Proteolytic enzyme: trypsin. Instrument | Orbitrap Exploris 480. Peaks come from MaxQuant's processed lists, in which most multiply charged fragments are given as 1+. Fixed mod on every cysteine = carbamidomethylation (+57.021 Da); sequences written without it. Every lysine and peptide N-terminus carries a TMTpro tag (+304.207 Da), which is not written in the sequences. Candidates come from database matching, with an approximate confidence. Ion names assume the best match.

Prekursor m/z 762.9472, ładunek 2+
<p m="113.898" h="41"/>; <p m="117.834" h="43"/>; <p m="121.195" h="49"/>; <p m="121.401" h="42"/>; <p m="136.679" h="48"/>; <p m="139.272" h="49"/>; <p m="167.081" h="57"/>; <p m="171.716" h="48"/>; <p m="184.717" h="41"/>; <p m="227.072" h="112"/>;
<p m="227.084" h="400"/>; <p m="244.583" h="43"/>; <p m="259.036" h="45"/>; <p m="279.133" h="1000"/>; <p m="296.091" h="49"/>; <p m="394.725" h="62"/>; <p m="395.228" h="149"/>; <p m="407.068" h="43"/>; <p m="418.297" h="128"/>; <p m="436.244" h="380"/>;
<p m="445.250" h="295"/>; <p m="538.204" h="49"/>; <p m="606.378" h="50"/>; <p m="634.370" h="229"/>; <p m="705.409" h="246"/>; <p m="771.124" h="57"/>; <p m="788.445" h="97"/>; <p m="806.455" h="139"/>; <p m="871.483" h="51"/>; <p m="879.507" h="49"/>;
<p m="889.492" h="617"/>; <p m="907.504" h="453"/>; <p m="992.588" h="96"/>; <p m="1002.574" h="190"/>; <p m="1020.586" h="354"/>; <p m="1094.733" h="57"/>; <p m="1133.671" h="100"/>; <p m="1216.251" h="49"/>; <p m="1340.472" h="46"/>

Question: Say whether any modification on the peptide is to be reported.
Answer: Nope.

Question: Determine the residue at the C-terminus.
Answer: Y, tyrosine.

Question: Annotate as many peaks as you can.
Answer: y2 (279.133), b1 (418.297), b3 (634.370), b4 (705.409), b5 (806.455), b6 (907.504), b7 (1020.586), b8 (1133.671), b5-H2O (788.445), b6-H2O (889.492), b7-H2O (1002.574), a3 (606.378), a6 (879.507), a7 (992.588)

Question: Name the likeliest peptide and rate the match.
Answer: ISEATTLILPY
Probability correct: 99%
Runners-up: -

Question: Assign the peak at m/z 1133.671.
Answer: The ion observed at m/z 1133.671 is b8. It represents the first 8 residues (ISEATTLI), charge 1+.